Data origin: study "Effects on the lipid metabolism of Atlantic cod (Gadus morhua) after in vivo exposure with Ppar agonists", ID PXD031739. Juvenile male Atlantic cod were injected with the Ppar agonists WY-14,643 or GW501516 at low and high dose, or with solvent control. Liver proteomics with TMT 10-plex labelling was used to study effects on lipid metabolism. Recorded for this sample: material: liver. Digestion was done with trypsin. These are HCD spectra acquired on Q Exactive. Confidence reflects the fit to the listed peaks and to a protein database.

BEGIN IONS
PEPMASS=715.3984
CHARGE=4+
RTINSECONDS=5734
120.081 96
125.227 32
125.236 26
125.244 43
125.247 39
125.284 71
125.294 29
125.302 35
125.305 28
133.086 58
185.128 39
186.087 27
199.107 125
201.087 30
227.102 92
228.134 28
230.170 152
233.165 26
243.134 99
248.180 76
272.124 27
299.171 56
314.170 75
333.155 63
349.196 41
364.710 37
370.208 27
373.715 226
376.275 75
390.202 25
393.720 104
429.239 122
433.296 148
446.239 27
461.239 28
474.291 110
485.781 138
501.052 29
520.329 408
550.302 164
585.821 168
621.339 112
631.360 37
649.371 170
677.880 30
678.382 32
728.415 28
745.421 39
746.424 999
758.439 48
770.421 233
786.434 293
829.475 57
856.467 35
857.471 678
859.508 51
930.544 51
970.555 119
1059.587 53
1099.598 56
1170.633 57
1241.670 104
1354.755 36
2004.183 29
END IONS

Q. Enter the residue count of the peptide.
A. Number of residues: 24.

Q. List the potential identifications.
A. [+229.1629]-PFPSGAAIEAAINAFIEALPESGK[+229.1629]
Estimated probability: 99%

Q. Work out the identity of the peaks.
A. 746.424 y5, 857.471 b7, 520.329 y3, 786.434 b6, 373.715 y5(2+), 649.371 y4, 230.170 intact tag, 433.296 y2, 199.107 int. PE-CO, 970.555 b8, 474.291 b2, 1241.670 b11, 243.134 int. IE, 120.081 immonium F, 227.102 int. PE, 376.275 y1, 314.170 int. AIE, 333.155 int. NAF, 829.475 a7, 1170.633 b10, 1099.598 b9, 299.171 int. AIN, 1059.587 y8, 859.508 y6, 930.544 y7, 758.439 a6, 185.128 int. AI, 364.710 y5-H2O(2+), 631.360 y4-H2O, 1354.755 b12, 201.087 int. EA, 461.239 int. AFIE, 228.134 int. IN, 728.415 y5-H2O, 370.208 int. AAIN, 272.124 int. EAA, 446.239 int. INAF, 186.087 int. NA, 390.202 int. FIE